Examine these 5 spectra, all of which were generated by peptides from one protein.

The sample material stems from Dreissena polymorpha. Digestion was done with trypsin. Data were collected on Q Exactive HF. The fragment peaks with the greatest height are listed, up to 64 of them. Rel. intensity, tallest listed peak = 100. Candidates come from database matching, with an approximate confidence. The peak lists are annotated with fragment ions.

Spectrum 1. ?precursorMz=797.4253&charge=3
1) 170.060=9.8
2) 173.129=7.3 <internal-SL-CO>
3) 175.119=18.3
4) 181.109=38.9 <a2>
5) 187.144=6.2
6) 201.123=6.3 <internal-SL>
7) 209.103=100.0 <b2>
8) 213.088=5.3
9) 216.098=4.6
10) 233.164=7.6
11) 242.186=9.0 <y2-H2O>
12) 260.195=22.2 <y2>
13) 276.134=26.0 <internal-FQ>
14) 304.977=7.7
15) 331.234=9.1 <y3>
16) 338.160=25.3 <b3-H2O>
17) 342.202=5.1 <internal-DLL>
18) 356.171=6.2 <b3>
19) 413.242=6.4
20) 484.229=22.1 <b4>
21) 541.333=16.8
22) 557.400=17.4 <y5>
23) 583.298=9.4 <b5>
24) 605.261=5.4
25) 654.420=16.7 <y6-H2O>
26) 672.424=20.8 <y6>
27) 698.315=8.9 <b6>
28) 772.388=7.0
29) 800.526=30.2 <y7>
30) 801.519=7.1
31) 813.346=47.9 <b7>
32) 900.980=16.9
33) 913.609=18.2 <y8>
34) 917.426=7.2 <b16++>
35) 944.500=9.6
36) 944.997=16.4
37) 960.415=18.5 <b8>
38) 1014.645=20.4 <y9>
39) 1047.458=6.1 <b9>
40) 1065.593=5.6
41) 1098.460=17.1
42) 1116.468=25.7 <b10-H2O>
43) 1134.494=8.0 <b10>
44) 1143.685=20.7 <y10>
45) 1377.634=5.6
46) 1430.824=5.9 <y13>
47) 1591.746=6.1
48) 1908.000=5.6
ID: HAFQVDDFSSLETIKDLLAIK
Probability: 99%

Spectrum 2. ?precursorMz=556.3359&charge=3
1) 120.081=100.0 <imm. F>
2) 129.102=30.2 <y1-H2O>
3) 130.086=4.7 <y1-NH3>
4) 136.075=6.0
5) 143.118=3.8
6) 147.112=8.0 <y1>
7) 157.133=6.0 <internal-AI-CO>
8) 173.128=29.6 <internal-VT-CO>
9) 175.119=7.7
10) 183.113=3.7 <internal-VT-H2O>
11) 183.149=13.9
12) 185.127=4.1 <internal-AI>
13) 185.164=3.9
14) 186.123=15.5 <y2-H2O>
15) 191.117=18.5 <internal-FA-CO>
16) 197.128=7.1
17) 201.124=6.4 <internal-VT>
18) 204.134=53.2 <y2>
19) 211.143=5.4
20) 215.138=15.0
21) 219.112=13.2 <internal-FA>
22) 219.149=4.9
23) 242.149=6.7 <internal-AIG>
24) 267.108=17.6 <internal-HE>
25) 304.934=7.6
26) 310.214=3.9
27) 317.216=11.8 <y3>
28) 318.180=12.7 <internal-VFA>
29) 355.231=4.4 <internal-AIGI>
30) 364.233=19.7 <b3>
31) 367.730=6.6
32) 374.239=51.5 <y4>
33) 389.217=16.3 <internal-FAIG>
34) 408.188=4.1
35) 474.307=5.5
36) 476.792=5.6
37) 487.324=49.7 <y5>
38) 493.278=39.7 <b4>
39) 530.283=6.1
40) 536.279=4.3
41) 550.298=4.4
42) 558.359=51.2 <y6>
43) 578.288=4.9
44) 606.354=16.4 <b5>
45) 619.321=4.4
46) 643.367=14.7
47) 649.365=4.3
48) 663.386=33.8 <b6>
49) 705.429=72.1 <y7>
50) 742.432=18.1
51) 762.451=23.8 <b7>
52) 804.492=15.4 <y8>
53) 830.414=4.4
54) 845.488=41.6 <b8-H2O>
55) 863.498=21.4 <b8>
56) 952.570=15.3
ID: LIHELGVTVFAIGIGK
Probability: 99%

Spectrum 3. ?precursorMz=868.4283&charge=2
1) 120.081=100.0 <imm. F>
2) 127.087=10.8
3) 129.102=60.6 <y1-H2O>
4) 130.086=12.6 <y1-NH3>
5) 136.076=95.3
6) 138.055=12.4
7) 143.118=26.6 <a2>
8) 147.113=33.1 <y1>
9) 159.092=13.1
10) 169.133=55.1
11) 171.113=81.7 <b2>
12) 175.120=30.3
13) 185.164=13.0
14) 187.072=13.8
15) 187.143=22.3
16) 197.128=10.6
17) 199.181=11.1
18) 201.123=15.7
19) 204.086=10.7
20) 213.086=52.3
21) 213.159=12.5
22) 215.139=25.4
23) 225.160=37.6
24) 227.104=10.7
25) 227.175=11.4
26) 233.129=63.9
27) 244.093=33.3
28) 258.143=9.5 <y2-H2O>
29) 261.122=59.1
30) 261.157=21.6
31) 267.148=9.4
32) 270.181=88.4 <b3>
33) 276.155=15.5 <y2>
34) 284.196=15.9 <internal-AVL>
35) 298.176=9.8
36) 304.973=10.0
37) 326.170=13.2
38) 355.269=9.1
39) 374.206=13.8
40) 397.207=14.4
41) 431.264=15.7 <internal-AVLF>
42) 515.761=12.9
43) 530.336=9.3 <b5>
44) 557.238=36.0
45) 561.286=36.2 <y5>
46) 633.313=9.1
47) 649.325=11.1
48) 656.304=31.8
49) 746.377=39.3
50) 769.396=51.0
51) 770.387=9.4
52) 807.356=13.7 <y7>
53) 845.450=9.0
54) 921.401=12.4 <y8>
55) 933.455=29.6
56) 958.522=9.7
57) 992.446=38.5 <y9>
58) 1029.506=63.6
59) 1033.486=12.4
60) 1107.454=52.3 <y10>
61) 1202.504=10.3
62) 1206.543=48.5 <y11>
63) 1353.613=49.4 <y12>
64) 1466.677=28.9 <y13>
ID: VAVLFVDANMDGLDEK
Probability: 99%

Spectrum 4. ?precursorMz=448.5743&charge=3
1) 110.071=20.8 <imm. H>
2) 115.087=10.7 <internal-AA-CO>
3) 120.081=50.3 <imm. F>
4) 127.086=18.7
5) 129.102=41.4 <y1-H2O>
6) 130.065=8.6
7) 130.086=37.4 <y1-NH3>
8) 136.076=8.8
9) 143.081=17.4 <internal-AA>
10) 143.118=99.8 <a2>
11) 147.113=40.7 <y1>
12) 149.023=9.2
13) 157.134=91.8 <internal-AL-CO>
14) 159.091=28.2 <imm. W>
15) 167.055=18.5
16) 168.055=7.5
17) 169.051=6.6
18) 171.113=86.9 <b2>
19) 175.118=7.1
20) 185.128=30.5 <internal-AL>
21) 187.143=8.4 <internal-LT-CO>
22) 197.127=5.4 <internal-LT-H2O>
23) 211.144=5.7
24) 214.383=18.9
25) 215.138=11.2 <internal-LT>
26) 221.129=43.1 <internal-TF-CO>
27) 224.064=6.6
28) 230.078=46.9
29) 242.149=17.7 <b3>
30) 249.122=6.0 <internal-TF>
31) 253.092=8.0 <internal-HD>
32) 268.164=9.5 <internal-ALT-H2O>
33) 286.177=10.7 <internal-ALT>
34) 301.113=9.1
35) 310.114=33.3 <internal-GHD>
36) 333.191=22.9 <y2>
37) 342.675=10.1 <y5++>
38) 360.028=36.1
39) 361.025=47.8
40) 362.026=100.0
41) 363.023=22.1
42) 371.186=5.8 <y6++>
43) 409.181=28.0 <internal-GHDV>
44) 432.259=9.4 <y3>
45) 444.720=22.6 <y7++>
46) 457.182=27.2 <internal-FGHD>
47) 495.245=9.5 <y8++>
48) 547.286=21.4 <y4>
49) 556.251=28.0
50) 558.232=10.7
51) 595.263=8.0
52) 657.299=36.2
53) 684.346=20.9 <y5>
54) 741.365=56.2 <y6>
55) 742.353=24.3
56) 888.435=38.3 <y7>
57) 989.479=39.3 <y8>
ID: VAALTFGHDVWK
Probability: 99%

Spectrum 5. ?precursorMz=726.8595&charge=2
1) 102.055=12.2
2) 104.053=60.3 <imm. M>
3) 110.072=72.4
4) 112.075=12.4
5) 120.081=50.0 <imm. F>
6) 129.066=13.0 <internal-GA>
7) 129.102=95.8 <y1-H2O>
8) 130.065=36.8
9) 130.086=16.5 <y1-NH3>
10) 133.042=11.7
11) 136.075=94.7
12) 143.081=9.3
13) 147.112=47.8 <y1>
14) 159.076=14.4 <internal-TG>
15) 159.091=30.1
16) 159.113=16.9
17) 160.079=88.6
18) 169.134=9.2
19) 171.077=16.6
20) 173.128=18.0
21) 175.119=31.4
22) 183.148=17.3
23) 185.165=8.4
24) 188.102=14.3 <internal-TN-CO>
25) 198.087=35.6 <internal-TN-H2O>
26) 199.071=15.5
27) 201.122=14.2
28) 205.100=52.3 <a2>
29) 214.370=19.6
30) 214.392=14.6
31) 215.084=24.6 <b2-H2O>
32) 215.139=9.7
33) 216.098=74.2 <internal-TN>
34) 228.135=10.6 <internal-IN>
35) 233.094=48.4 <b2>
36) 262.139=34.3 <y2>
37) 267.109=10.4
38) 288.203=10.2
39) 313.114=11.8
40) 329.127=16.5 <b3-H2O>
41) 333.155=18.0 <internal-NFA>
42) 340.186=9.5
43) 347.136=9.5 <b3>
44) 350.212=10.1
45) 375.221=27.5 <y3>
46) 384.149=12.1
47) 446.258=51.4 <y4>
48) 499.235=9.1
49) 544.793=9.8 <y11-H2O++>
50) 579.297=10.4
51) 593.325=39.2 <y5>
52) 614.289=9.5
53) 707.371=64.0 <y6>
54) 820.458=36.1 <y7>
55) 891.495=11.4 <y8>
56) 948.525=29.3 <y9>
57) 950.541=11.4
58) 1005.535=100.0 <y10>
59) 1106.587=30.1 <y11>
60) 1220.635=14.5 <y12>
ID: MTNTGGAINFALDK
Probability: 99%

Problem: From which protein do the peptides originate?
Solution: VWFA domain-containing protein (DPMN_110612, A0A9D4KCQ4).

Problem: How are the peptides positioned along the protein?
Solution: VAALTFGHDVWK (68-79), MTNTGGAINFALDK (106-119), LIHELGVTVFAIGIGK (368-383), HAFQVDDFSSLETIKDLLAIK (401-421), VAVLFVDANMDGLDEK (542-557).

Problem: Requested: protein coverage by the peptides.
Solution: Together they cover 79 out of 633 residues (12%).